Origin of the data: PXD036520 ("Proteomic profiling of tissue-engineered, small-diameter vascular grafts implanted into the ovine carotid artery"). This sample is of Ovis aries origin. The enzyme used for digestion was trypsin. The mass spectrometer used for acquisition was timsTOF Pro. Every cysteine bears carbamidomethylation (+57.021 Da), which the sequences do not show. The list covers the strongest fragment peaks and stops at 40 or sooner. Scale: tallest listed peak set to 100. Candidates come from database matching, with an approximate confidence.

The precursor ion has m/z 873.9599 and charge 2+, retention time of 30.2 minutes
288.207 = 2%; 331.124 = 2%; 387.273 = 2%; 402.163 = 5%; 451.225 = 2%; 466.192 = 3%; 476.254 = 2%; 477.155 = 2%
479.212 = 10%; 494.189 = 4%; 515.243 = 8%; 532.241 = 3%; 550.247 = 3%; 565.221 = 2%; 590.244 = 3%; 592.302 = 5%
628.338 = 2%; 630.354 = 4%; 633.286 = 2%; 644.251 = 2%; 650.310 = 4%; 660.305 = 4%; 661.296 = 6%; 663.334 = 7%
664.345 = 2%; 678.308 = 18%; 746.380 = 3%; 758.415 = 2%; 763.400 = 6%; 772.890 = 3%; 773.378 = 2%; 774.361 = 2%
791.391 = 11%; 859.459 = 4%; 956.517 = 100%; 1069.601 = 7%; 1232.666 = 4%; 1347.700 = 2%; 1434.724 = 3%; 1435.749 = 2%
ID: IAQSDYIPTQQDVLR (very strong, 99%)
Mods: none; Chemical formula: C76H123N21O26; Error: +6.0 ppm; Share of listed intensity explained: 80%; Cleavages seen: 10 of 14; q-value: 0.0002; Order not fixed by the main ion series: I1-Q3, Q11-D12, L14-R15
Assignments: 956.517 y8, 678.308 b6, 791.391 b7, 479.212 internal-SDYI, 515.243 b5, 1069.601 y9, 763.400 a7, 402.163 internal-AQSD, 660.305 b6-H2O, 650.310 a6, 1232.666 y10, 630.354 y5, 859.459 y7, 494.189 internal-QSDY, 1434.724 y12, 772.890 y13-H2O++, 774.361 b7-NH3, 387.273 y3, 758.415 y6, 773.378 b7-H2O, 331.124 internal-QSD, 288.207 y2, 1347.700 y11